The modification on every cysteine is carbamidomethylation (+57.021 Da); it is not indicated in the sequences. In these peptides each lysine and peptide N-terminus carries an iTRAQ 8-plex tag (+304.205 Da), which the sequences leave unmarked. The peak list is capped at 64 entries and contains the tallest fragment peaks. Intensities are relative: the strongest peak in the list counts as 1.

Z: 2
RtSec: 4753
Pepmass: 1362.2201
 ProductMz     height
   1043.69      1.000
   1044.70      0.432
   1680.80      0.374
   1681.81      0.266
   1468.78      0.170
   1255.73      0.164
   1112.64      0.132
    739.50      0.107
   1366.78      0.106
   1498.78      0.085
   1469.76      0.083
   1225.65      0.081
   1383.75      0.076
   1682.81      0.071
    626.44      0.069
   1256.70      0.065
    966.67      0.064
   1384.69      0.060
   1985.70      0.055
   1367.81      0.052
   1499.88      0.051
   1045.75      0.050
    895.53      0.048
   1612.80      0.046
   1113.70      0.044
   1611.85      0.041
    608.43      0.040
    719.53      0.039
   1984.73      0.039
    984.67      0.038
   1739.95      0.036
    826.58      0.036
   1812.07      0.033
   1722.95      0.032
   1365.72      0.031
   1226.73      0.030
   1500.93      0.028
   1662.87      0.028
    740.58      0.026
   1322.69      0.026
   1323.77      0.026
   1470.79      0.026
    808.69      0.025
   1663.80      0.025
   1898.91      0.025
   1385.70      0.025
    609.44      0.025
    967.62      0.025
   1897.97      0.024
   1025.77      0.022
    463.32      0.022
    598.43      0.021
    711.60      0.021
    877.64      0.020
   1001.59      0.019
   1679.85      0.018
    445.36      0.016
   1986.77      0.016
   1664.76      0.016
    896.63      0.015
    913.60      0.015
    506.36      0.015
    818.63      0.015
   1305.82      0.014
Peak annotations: y11 at 1043.69, y11+i at 1044.70, b13 at 1680.80, b13+i at 1681.81, b11 at 1468.78, y13 at 1255.73, b8 at 1112.64, b4 at 739.50, y14-NH3 at 1366.78, y15 at 1498.78, b11+i at 1469.76, b9 at 1225.65, y14 at 1383.75, b3 at 626.44, y13+i at 1256.70, b7-H2O at 966.67, y14+i at 1384.69, y14-NH3+i at 1367.81, y15+i at 1499.88, b6-H2O at 895.53, y16+i at 1612.80, b8+i at 1113.70, y16 at 1611.85, b3-H2O at 608.43, y7 at 719.53, y17 at 1739.95, b5 at 826.58, y17-NH3 at 1722.95, y14-H2O at 1365.72, b9+i at 1226.73, b13-H2O at 1662.87, b4+i at 740.58, b10-H2O at 1322.69, y19+i at 1898.91, b7-H2O+i at 967.62, y19 at 1897.97, b2 at 463.32, a3 at 598.43, a4 at 711.60, b2-H2O at 445.36, b6-H2O+i at 896.63, b6 at 913.60, y4 at 506.36
Sequences that fit:
1) ASYISSAQLDQPDPGAVAAAAIFR [99%]
PTMs: only the fixed ones; Theoretical neutral mass: 2722.4233 Da; Mass error: +0.9 ppm; Intensity explained: 87%; From protein: Triokinase/FMN cyclase (Tkfc, Q4KLZ6); Neutral mass: 2722.426 Da

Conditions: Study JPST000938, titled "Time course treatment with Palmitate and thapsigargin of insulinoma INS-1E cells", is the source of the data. The sample was obtained from Rattus rattus. The sample: material: INS-1E insulinoma cells; strain: INS-1E. Proteins were digested with trypsin. The spectra come from LTQ Orbitrap Velos, and fragmentation was by CID. Low-resolution MS/MS; allow 0.5 m/z on fragment masses.